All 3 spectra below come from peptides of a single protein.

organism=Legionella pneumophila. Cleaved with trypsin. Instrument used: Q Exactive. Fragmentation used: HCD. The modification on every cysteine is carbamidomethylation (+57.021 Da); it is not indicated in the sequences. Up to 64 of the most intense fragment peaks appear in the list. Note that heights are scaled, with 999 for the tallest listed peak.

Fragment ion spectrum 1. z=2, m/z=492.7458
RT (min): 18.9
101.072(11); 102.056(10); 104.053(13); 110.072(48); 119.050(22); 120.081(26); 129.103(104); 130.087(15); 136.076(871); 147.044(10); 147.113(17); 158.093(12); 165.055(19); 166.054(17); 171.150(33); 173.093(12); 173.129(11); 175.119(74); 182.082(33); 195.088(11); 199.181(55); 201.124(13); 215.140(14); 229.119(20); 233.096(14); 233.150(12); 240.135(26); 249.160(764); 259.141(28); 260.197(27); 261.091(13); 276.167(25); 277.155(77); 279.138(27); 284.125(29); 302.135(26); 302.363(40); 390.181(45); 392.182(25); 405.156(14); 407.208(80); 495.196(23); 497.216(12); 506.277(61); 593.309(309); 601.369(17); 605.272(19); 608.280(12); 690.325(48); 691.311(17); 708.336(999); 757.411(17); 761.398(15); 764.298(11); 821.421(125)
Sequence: YIDSVMTR (almost certain, 99%)
Labelled peaks: 175.12 [y1] | 276.17 [y2] | 407.21 [y3] | 506.28 [y4] | 593.31 [y5] | 708.34 [y6] | 821.42 [y7] | 277.16 [b2] | 392.18 [b3] | 158.09 [y1-NH3] | 390.18 [y3-NH3] | 690.33 [y6-H2O] | 691.31 [b6-H2O] | 249.16 [a2] | 201.12 [int. ID-CO] | 229.12 [int. ID] | 233.10 [int. MT] | 284.13 [int. DSV-H2O] | 302.14 [int. DSV] | 104.05 [M immonium] | 136.08 [Y immonium]

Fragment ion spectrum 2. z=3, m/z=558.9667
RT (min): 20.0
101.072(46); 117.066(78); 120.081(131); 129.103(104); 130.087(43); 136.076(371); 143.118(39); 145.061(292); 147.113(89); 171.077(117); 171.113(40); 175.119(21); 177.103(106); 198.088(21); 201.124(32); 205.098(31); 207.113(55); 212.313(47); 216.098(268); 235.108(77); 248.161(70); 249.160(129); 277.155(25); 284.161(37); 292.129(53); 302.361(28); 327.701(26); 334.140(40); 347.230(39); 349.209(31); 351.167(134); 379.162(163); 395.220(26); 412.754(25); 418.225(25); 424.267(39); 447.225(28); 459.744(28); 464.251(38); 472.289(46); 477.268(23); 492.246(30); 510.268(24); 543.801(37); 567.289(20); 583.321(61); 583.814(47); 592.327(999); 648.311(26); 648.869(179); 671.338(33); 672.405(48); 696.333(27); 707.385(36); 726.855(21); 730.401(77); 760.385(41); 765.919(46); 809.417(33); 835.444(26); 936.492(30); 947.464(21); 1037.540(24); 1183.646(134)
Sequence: SGAYIPGIRPGEQTTK (almost certain, 99%)
Labelled peaks: 147.11 [y1] | 248.16 [y2] | 349.21 [y3] | 477.27 [y4] | 760.39 [y7] | 543.80 [y10++] | 1183.65 [y11] | 592.33 [y11++] | 648.87 [y12++] | 730.40 [y13++] | 765.92 [y14++] | 145.06 [b2] | 216.10 [b3] | 379.16 [b4] | 492.25 [b5] | 129.10 [y1-H2O] | 130.09 [y1-NH3] | 583.32 [y11-H2O++] | 583.81 [y11-NH3++] | 198.09 [b3-H2O] | 117.07 [a2] | 351.17 [a4] | 464.25 [a5] | 143.12 [int. GI-CO] | 171.11 [int. GI] | 207.11 [int. AY-CO] | 235.11 [int. AY] | 249.16 [int. YI-CO] | 277.16 [int. YI] | 292.13 [int. GAY] | 424.27 [int. PGIR] | 101.07 [Q immonium] | 136.08 [Y immonium]

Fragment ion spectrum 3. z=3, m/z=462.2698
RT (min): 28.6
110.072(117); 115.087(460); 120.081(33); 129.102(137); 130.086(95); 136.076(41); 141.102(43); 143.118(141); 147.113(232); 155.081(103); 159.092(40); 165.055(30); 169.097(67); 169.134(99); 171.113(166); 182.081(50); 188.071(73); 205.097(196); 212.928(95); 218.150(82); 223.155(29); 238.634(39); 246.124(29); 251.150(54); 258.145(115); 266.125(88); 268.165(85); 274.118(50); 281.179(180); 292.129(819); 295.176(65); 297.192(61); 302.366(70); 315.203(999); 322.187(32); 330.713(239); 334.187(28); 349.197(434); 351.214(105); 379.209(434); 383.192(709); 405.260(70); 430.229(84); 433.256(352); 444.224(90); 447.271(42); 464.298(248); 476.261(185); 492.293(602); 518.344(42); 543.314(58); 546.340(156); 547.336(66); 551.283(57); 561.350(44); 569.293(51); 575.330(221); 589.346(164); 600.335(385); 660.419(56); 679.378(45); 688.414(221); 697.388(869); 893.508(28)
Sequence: LGAHIPVPGLDPAK (almost certain, 99%)
Labelled peaks: 147.11 [y1] | 218.15 [y2] | 315.20 [y3] | 430.23 [y4] | 543.31 [y5] | 600.34 [y6] | 697.39 [y7] | 349.20 [y7++] | 893.51 [y9] | 171.11 [b2] | 379.21 [b4] | 492.29 [b5] | 589.35 [b6] | 295.18 [b6++] | 688.41 [b7] | 129.10 [y1-H2O] | 130.09 [y1-NH3] | 297.19 [y3-H2O] | 679.38 [y7-H2O] | 575.33 [b12-H2O++] | 143.12 [a2] | 351.21 [a4] | 464.30 [a5] | 561.35 [a6] | 660.42 [a7] | 141.10 [int. PA-CO] | 155.08 [int. PG] | 169.10 [int. PA] | 223.16 [int. HI-CO] | 251.15 [int. HI] | 266.13 [int. GAH] | 268.17 [int. PGL] | 322.19 [int. AHI] | 383.19 [int. PGLD] | 447.27 [int. HIPV] | 551.28 [int. PGLDPA] | 110.07 [H immonium]

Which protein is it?
Protein translocase subunit SecY (secY, A0A2S6FBB3).

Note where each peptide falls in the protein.
LGAHIPVPGLDPAK (36-49), SGAYIPGIRPGEQTTK (346-361), YIDSVMTR (362-369).

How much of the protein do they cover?
Covered residues: 38/444 (9%).